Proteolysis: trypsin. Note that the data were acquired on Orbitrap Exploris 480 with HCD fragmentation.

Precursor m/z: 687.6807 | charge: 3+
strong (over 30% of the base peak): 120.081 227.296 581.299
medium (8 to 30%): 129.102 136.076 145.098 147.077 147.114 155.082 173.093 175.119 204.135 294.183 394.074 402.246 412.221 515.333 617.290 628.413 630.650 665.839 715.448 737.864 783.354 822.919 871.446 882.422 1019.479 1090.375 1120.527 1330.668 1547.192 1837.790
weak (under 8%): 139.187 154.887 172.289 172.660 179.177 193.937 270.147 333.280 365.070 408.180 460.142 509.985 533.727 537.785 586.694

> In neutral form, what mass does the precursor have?
The value is 2060.020 Da, the product of (m/z − 1.00728) and 3.

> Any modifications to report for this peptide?
No modifications to list.

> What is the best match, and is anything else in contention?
{"TAFPGLGSPITHVDVSYDGK": "very high"}

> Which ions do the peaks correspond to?
y1 (147.114), y2 (204.135), y7 (783.354), y8 (882.422), y9 (1019.479), y10 (1120.527), y12 (1330.668), y12^2 (665.839), y14^2 (737.864), y16^2 (822.919), y17^2 (871.446), y17^3 (581.299), b2 (173.093), y1-H2O (129.102), b2-H2O (155.082), a2 (145.098), internal PGLGS (412.221), immonium F (120.081), immonium Y (136.076)